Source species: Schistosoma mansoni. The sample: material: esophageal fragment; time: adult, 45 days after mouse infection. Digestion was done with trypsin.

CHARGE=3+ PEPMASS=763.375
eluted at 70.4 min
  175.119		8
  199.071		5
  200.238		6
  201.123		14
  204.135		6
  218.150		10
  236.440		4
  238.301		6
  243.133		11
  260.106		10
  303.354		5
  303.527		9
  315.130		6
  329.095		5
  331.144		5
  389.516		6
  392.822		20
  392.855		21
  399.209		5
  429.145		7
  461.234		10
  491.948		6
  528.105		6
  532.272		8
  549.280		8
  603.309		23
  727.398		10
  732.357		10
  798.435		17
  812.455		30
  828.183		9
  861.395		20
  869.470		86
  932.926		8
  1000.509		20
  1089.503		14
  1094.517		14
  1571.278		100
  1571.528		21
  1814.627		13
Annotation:
218.150,y2 +AK
461.234,y4 +NE
532.272,y5 +A
603.309,y6 +A
732.357,y7 +E
861.395,y8 +E
1089.503,y10 +DL
727.398,b6
798.435,b7 +A
869.470,b8 +A
1000.509,b9 +M
201.123,y2-NH3
243.133,LE internal
260.106,MQ internal
315.130,QAD internal
331.144,AMQ internal
Proposed peptide: [Carbamidomethyl]-KLEADLAAMQADLEEAANEAK - medium